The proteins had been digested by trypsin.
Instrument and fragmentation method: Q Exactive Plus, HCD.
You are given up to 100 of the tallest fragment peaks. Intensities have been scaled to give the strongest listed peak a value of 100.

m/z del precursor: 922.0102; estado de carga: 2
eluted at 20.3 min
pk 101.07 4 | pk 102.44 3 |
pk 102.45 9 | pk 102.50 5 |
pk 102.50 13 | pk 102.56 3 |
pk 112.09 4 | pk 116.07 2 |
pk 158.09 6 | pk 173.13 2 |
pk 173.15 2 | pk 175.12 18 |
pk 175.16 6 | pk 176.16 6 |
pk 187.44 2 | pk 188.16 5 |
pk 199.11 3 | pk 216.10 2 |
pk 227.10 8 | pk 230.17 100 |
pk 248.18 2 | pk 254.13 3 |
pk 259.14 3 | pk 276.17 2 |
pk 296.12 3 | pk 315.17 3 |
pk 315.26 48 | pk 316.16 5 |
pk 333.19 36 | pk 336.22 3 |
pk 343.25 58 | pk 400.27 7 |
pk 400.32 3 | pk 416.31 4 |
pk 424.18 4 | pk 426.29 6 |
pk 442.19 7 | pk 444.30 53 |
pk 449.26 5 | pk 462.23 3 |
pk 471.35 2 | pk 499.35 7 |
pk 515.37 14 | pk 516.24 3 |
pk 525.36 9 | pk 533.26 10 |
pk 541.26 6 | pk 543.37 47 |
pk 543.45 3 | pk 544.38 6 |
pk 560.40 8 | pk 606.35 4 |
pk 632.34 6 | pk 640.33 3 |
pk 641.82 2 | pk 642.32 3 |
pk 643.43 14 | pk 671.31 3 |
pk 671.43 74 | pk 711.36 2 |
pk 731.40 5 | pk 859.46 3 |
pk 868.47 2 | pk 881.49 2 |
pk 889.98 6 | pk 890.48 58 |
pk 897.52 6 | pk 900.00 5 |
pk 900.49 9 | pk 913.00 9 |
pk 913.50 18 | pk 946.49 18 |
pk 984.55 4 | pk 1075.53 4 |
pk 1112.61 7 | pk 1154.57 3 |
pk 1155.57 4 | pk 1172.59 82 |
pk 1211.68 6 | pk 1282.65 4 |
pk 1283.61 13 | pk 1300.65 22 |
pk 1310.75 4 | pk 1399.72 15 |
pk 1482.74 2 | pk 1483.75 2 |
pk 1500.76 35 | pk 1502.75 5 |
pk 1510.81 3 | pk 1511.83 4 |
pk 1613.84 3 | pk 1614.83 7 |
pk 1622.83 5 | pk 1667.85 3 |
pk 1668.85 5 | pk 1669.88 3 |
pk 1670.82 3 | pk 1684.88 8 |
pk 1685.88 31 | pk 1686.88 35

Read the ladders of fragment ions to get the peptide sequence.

Neutral mass 1842.006 Da (precursor m/z 922.0102, 2+).

y ladder from the C-terminus, baseline water + proton = 19.018:
y1 175.12: +156.10 = R
y2 276.17: +101.05 = T
y3 333.19: +57.02 = G
y4 462.23: +129.04 = E
y5 533.26: +71.03 = A
y6 632.34: +99.08 = V
y7 731.40: +99.06 = V
y8 859.46: +128.06 = Q
y9 946.49: +87.03 = S
y10 1075.53: +129.04 = E
y11 1172.59: +97.06 = P
y12 1300.65: +128.06 = Q
y13 1399.72: +99.07 = V
y14 1500.76: +101.04 = T
From the last y ion to the whole peptide (MH+): 342.25 = L/I with the terminal +229.16

In the b series, reading runs from the N-terminus and begins at a proton (1.007):
b1 343.25: +342.24 = L/I with the terminal +229.16
b2 444.30: +101.05 = T
b3 543.37: +99.07 = V
b4 671.43: +128.06 = Q
b6 897.52: +226.09 = a gap that fits E + P (order open)
b7 984.55: +87.03 = S
b8 1112.61: +128.06 = Q
b9 1211.68: +99.07 = V
b10 1310.75: +99.07 = V

The peptide assignment is [TMT6plex]-ITVQPESQVVAEGTR, for which the calculated mass is 1842.005 Da. Telling L from I takes more than these masses.

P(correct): 99%
Annotated peaks: whole tag at 230.17 | y11 at 1172.59 | b4 at 671.43 | b1 at 343.25 | b2 at 444.30 | a1 at 315.26 | b3 at 543.37 | y3 at 333.19 | y14 at 1500.76 | y12 at 1300.65 | y9 at 946.49 | y1 at 175.12 | p-NH3++ at 913.50 | y13 at 1399.72 | a4 at 643.43 | a3 at 515.37 | y12-NH3 at 1283.61 | y5 at 533.26 | p-H2O++ at 913.00 | b3-H2O at 525.36 | int(PE) at 227.10 | int(QPES) at 442.19 | b8 at 1112.61 | y6 at 632.34 | b2-H2O at 426.29 | b9 at 1211.68 | y1-NH3 at 158.09 | b6 at 897.52 | int(PESQV) at 541.26 | y7 at 731.40 | y3-NH3 at 316.16 | imm. Q at 101.07 | y12-H2O at 1282.65 | imm. R-NH3 at 112.09 | y10 at 1075.53 | a2 at 416.31 | b7 at 984.55 | y11-NH3 at 1155.57 | b10 at 1310.75 | y8 at 859.46 | int(PESQVV) at 640.33 | y12-H2O++ isotope at 642.32 | y5-NH3 at 516.24 | y4 at 462.23 | int(SQV) at 315.17 | y11-H2O at 1154.57 | int(PE-CO) at 199.11 | y2-NH3 at 259.14 | int(SQ) at 216.10 | y14-NH3 at 1483.75 | y14-H2O at 1482.74 | y12-H2O++ at 641.82 | y2 at 276.17